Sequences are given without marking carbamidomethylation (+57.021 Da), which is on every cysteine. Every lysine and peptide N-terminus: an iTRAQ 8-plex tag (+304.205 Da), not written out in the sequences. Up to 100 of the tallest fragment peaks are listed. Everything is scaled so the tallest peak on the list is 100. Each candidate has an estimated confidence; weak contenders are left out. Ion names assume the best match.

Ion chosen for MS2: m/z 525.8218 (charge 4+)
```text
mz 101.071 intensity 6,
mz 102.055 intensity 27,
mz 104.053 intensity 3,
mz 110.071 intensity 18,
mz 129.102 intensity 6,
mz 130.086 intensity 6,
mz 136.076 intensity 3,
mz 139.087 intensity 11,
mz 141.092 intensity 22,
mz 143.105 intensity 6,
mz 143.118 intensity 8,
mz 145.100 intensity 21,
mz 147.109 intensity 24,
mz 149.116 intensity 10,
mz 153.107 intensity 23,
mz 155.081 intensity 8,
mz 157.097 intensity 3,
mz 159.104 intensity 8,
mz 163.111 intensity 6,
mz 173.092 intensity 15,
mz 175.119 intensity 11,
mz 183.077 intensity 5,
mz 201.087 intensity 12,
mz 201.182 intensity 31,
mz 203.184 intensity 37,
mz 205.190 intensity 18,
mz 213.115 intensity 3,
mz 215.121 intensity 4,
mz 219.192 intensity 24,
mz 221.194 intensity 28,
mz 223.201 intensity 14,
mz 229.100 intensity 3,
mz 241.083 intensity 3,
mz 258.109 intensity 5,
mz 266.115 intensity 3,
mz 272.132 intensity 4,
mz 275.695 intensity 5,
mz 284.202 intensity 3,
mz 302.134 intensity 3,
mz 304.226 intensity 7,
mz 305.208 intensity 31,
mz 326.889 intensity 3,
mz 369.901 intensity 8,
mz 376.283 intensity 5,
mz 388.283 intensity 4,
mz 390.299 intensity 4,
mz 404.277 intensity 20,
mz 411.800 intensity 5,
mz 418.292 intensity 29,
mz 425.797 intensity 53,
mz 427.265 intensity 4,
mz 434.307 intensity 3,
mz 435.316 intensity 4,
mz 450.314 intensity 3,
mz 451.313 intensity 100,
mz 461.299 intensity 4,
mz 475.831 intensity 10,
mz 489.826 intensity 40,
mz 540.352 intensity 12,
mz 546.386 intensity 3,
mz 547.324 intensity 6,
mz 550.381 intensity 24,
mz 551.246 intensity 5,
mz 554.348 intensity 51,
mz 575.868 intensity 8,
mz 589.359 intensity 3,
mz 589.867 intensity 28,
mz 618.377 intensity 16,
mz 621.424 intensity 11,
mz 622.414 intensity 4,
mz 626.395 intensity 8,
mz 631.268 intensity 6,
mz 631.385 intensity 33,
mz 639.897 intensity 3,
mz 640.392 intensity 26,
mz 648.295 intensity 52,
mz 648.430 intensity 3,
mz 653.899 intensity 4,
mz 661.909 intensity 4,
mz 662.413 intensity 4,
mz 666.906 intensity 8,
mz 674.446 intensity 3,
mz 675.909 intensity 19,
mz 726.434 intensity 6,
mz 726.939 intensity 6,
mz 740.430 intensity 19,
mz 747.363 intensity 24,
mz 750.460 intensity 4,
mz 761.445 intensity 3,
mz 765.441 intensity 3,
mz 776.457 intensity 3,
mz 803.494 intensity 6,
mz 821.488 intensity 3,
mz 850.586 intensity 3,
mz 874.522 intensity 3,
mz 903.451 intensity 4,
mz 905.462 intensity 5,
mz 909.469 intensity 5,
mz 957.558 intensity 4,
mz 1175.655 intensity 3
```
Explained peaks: 451.313 -> y1 | 550.381 -> y2 | 275.695 -> y2(2+) | 621.424 -> y3 | 750.460 -> y4 | 821.488 -> y5 | 418.292 -> b1 | 850.586 -> b2 | 425.797 -> b2(2+) | 489.826 -> b3(2+) | 554.348 -> b4(2+) | 589.867 -> b5(2+) | 640.392 -> b6(2+) | 675.909 -> b7(2+) | 740.430 -> b8(2+) | 803.494 -> y5-H2O | 631.385 -> b6-H2O(2+) | 666.906 -> b7-H2O(2+) | 390.299 -> a1 | 302.134 -> int. EAT | 101.071 -> imm. Q | 102.055 -> imm. E | 305.208 -> cleaved tag
Likeliest peptide: LKQEATAEAVK
Probability: 99%
PTMs: only the fixed ones | Molecular formula: C72[13C]21H162N23[15N]3O27 | Error: -6.5 ppm | Explained intensity: 43% | Backbone bonds with an ion: 10 of 10 | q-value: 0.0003 | Measured neutral mass: 2099.258 Da

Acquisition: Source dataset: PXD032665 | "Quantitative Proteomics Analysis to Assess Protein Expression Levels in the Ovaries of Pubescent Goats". Taxon: Capra hircus. Recorded for this sample: strain: Anhui white goat; material: ovary; itraq mix: prepubertal and pubertal ovaries. Digestion of the proteins employed trypsin. Spectra from Q Exactive HF.